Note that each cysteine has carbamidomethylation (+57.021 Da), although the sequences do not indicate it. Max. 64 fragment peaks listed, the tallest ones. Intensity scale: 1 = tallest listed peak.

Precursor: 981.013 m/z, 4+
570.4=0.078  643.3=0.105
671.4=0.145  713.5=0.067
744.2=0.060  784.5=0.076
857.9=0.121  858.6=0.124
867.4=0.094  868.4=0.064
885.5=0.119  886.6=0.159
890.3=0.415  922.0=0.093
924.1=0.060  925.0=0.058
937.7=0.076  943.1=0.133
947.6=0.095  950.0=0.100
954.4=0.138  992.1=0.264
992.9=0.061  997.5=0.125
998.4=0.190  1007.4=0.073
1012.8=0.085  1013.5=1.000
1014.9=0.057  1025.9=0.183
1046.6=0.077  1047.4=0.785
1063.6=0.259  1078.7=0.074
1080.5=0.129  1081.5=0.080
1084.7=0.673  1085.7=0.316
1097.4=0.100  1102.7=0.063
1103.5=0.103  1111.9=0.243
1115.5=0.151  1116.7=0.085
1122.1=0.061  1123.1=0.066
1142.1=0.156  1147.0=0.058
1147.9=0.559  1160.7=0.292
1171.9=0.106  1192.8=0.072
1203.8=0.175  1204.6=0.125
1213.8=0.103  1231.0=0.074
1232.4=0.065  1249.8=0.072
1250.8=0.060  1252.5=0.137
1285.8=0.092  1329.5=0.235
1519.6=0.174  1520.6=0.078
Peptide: APDCGGILTPLGLSYLAEVSKPHAEVVLRQDLM[Oxidation]AQR [90%]
Elemental formula: C171H282N48O53S2
Theoretical neutral mass: 3920.0288 Da
Share of listed intensity explained: 33%
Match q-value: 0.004
Neutral mass: 3920.023 Da
Identified fragments: 671.4 = b7 | 784.5 = b8 | 867.4 = b9-18 | 868.4 = b9-18 13C | 885.5 = b9 | 890.3 = y15^2+ | 924.1 = y24^3+ | 943.1 = y25^3+ | 954.4 = a10 or y16^2+ | 997.5 = y17^2+ | 1047.4 = y18^2+ | 1084.7 = y29^3+ | 1102.7 = y19-18^2+ | 1111.9 = y19^2+ or b22-18^2+ | 1122.1 = y30^3+ | 1203.8 = y21^2+

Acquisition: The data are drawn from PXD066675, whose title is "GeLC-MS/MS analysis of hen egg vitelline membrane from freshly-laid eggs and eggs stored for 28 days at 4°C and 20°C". Organism of origin: Gallus gallus. The study asks how the proteome of the hen egg vitelline membrane changes during 28 days of egg storage at 4 °C and at 20 °C. Membranes from freshly laid eggs and from stored eggs were pooled (six pools of four eggs per condition) and analysed by label-free GeLC-MS/MS in technical triplicate. Protease for the digest: trypsin. The instrument in this experiment was LTQ Orbitrap Velos. Fragment masses are of low resolution, good to about 0.5 m/z.